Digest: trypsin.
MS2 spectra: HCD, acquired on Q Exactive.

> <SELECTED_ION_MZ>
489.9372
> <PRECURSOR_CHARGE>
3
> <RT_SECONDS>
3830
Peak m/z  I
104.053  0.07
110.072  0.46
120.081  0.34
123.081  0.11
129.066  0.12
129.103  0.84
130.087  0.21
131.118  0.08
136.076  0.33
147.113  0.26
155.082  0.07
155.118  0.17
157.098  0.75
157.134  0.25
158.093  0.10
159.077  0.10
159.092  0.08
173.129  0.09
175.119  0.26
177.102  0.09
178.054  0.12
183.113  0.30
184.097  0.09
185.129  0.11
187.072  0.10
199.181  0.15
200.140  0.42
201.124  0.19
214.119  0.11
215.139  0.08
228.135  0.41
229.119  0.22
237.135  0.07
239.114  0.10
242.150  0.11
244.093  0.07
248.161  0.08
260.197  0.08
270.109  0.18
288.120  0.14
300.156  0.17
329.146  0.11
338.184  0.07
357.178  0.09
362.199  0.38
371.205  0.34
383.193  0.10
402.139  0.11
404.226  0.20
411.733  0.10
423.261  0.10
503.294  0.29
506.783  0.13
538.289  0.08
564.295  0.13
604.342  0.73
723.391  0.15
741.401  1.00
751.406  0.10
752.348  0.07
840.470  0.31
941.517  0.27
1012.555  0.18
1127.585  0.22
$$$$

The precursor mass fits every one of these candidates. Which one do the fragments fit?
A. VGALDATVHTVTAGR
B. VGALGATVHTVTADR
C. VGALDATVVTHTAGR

VGALDATVHTVTAGR, listed as A.

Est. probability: 99%
Assigned peaks: imm. H (110.07); int GA (129.07); a2 (129.10); b2 (157.10); int AL-CO (157.13); y1-NH3 (158.09); int DA-CO (159.08); int TV-CO (173.13); y1 (175.12); int TV-H2O (183.11); int AL (185.13); int DA (187.07); a3 (200.14); int TV (201.12); b3 (228.14); int LD (229.12); int VH (237.14); int HT (239.11); int GAL (242.15); int DAT-H2O (270.11); int DAT (288.12); int ALD (300.16); int TVH (338.18); int GALD (357.18); y7-H2O²⁺ (362.20); y7²⁺ (371.21); y4 (404.23); y8-H2O²⁺ (411.73); y5 (503.29); y10²⁺ (506.78); y11²⁺ (564.30); y6 (604.34); y7-H2O (723.39); y7 (741.40); y8 (840.47); y9 (941.52); y10 (1012.56); y11 (1127.59)